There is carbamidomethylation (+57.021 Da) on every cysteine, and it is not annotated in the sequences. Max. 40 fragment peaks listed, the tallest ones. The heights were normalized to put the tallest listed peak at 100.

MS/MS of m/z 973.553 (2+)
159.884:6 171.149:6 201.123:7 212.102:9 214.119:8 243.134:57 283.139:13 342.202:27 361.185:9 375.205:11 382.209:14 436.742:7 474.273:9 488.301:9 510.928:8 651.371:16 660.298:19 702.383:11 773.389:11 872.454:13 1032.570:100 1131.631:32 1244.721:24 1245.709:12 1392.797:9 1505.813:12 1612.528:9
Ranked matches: no peptide assigned
Precursor neutral mass: 1945.091 Da

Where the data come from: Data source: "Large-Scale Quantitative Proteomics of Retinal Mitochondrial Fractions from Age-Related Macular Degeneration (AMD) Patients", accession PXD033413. The sample comes from Homo sapiens. Sample conditions: material: retinal pigment epithelium, organelle-enriched fraction; clinical group: early AMD (Minnesota Grading System stage 2). Enzyme: trypsin. The mass spectrometer used for acquisition was Orbitrap Fusion Lumos.